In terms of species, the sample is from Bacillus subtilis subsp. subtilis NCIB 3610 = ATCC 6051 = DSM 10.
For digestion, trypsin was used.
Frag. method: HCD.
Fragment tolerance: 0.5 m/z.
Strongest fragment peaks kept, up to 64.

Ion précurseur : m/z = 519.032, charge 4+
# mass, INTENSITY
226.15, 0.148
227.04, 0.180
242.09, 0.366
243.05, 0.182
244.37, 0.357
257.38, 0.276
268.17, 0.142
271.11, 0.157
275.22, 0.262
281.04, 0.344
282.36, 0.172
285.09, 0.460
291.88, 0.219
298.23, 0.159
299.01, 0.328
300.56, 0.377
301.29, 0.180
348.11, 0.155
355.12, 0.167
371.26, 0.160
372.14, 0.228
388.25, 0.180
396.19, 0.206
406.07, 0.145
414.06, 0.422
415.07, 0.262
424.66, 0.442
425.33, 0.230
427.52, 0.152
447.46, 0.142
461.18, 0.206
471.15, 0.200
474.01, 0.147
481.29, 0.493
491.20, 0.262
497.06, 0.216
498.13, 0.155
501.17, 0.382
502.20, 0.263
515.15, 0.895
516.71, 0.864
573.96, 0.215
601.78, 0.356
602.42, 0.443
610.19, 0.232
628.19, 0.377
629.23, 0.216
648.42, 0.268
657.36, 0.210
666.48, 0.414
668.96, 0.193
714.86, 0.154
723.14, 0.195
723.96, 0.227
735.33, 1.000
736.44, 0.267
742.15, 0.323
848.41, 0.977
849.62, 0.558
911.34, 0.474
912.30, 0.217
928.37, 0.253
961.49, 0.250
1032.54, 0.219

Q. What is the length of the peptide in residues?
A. 18 amino acid residues.

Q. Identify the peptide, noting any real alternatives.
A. FHETLNEGLAILSEMIKK
Posterior probability: 99%

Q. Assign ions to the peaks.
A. {"735.33": "y6", "848.41": "y7", "515.15": "b4", "516.71": "y9++", "481.29": "y8++", "911.34": "b8-NH3", "285.09": "b2", "424.66": "y7++", "414.06": "b3", "666.48": "y12++", "501.17": "y4-H2O", "628.19": "b5", "601.78": "y11++", "742.15": "b6", "648.42": "y5", "736.44": "y6 isotope", "275.22": "y2", "928.37": "b8", "961.49": "y8", "610.19": "b5-H2O", "1032.54": "y9", "912.30": "b8-NH3 isotope", "388.25": "y3"}

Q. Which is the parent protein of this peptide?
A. Alanine--tRNA ligase (alaS, O34526), residues 361 to 378.

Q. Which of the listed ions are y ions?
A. y2, y3, y5, y6, y7, y8, y9, y11 and y12.

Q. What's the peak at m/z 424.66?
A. m/z 424.66: y7++, the last 7 residues (LSEMIKK), charge 2+.

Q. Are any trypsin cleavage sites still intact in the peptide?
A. After K17; 1 in total.